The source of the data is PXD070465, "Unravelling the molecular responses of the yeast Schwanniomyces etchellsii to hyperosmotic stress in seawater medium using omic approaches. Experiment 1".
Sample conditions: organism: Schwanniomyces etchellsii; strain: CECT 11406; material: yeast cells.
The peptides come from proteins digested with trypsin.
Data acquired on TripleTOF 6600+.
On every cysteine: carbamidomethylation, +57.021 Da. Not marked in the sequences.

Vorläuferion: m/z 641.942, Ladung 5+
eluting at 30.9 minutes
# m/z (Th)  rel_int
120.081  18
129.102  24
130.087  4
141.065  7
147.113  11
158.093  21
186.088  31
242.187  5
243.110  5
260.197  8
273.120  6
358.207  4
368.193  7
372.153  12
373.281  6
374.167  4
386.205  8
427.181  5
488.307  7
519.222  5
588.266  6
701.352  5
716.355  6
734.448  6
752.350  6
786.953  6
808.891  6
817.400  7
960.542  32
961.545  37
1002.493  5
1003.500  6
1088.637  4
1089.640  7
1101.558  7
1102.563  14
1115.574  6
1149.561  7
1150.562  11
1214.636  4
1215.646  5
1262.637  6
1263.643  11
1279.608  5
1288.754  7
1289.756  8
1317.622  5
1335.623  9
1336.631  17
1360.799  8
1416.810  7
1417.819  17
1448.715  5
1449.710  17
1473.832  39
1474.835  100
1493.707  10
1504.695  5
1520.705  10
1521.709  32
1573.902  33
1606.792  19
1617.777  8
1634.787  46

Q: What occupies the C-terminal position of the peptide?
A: Residue: lysine (K).

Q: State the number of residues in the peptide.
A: 30 residues.

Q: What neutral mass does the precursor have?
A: A neutral mass of 3204.674 Da follows from (m/z − 1.00728) × 5.

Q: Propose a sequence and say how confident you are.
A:
1) NAGEFKDKPDVDGFLVGGASLKPEFVDIIK [almost certain, 99%]

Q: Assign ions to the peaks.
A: y1 = 147.11 | y2 = 260.20 | y3 = 373.28 | y4 = 488.31 | y6 = 734.45 | y8 = 960.54 | y9 = 1088.64 | y11 = 1288.75 | y13 = 1416.81 | y14 = 1473.83 | y15^2 = 786.95 | b2 = 186.09 | b3 = 243.11 | b4 = 372.15 | b5 = 519.22 | b14 = 1520.71 | b15^2 = 817.40 | y1-18 = 129.10 | y1-17 = 130.09 | y2-18 = 242.19 | b15-17^2 = 808.89 | a2 = 158.09 | GGAS internal = 273.12 | PDVD internal = 427.18 | PEFVD internal = 588.27 | PEFVDI internal = 701.35 | F immonium = 120.08 | y8 13C = 961.55 | y11 13C = 1289.76

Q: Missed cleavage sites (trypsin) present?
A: Missed cleavages: 1; C-terminal to K6.

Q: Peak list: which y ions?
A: y1, y2, y3, y4, y6, y8, y9, y11, y13, y14 and y15.

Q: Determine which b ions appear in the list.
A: b2, b3, b4, b5, b14 and b15.